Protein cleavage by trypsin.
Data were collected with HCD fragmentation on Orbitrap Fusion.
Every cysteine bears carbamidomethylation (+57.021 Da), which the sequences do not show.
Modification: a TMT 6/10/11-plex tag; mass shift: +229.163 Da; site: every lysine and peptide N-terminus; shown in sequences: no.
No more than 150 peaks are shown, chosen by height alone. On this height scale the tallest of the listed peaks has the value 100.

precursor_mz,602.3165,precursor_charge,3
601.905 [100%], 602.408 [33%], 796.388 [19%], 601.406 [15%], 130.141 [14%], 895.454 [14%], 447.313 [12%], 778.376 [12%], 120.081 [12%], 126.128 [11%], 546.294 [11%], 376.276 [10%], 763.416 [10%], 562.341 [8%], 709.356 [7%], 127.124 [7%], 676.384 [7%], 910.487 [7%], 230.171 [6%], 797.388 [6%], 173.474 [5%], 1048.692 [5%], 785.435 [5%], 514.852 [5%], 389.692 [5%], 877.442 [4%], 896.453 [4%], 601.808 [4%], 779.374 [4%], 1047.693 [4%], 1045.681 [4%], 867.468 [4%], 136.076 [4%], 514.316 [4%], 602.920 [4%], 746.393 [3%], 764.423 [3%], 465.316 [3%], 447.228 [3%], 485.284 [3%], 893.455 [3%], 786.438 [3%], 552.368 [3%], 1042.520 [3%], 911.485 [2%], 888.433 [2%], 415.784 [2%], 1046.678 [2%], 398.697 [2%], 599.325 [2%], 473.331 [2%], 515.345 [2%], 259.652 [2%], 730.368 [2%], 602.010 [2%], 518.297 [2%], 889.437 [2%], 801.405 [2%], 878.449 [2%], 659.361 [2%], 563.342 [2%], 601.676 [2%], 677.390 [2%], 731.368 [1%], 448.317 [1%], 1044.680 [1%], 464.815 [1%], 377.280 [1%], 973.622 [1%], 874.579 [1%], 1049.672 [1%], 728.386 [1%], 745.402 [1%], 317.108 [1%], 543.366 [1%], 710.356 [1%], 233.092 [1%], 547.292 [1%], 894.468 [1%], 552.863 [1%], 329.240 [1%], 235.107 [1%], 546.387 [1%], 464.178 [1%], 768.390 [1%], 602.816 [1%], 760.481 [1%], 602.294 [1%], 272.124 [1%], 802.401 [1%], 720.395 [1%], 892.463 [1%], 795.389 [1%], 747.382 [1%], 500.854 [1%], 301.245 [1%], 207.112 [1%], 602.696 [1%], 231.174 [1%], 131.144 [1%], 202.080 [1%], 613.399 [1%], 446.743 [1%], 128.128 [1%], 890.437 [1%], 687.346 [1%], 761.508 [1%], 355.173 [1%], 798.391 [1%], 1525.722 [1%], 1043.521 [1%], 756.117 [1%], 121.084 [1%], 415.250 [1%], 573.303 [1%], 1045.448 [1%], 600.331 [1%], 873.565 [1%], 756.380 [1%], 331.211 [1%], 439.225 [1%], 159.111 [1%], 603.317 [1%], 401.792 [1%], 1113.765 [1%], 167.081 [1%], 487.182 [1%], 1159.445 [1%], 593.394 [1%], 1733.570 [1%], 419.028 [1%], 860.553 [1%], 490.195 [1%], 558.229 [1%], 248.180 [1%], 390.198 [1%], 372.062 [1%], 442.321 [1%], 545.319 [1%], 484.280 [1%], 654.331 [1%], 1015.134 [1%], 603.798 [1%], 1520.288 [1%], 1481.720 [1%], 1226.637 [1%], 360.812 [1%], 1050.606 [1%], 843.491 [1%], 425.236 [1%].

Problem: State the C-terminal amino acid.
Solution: Lysine, K.

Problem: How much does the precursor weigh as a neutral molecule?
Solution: 1803.928 Da, the result of (m/z minus 1.00728) times 3.

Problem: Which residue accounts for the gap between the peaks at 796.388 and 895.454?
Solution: Difference 99.066, in line with valine (V) (residue mass 99.068).

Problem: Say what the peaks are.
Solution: 120.081 imm F, 121.084 imm F isotope, 126.128 reporter ion, 127.124 reporter ion, 128.128 reporter ion, 130.141 reporter ion, 131.144 reporter ion, 136.076 imm Y, 207.112 int(FS-CO), 230.171 intact tag, 231.174 intact tag isotope, 235.107 int(FS), 317.108 int(SND), 376.276 y1, 377.280 y1 isotope, 446.743 y6-H2O++, 447.228 b2, 447.313 y2, 448.317 y2 isotope, 464.178 int(FSND), 518.297 a3, 545.319 y3-NH3, 546.294 b3, 547.292 b3 isotope, 562.341 y3, 563.342 y3 isotope, 659.361 y4-NH3, 676.384 y4, 677.390 y4 isotope, 709.356 b4, 710.356 b4 isotope, 745.402 y5-H2O, 746.393 y5-NH3, 763.416 y5, 764.423 y5 isotope, 768.390 a5, 778.376 b5-H2O, 779.374 b5-H2O isotope, 796.388 b5, 797.388 b5 isotope, 798.391 b5 2nd isotope, 877.442 b6-H2O, 878.449 b6-H2O isotope, 892.463 y6-H2O, 893.455 y6-NH3, 895.454 b6, 896.453 b6 isotope, 910.487 y6, 911.485 y6 isotope, 1042.520 b7, 1043.521 b7 isotope

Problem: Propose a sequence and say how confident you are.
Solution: GCVYSVFSNDAK
Assignment confidence: 99%

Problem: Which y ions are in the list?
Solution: y1, y2, y3, y4, y5 and y6.